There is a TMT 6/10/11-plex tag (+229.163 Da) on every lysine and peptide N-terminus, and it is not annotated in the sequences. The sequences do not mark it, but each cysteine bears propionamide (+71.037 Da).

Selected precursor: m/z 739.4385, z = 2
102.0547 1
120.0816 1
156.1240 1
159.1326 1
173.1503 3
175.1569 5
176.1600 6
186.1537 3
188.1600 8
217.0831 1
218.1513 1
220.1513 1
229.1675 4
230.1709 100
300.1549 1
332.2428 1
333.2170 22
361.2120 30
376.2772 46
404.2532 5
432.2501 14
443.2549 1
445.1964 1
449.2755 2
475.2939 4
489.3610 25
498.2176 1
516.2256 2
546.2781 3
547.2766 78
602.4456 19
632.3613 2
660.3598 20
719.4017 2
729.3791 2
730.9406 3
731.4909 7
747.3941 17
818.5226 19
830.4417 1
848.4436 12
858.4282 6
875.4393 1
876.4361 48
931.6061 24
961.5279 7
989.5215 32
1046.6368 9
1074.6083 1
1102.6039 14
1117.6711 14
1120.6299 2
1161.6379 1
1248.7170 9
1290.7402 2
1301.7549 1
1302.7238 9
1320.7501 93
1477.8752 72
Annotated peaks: 376.2772 (y1+), 489.3610 (y2+), 602.4456 (y3+), 731.4909 (y4+), 818.5226 (y5+), 931.6061 (y6+), 1046.6368 (y7+), 1117.6711 (y8+), 361.2120 (b1+), 432.2501 (b2+), 547.2766 (b3+), 660.3598 (b4+), 747.3941 (b5+), 876.4361 (b6+), 989.5215 (b7+), 1102.6039 (b8+), 729.3791 (b5-H2O+), 858.4282 (b6-H2O+), 333.2170 (a1+), 404.2532 (a2+), 719.4017 (a5+), 848.4436 (a6+), 961.5279 (a7+), 1074.6083 (a8+), 1477.8752 (prec+), 217.0831 (SE internal), 300.1549 (ADL internal), 443.2549 (LSEL internal), 445.1964 (DLSE internal), 102.0547 (imm E), 230.1709 (whole tag)
Leading candidate: MADLSELLK (confident)
Chemical formula: C60[13C]8H118N12[15N]2O19S
Measured neutral mass: 1476.862 Da

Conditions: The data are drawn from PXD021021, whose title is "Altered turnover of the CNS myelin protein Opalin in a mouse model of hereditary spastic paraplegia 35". Sample origin: Mus musculus. Sample details: material: brain myelin; mixed conditions: wild type and FA2H knockout at 6, 13 and 17 months. Proteins were proteolysed with trypsin. Which instrument? LTQ Orbitrap Velos. Fragment peaks have been charge-reduced to 1+ wherever their charge could be determined.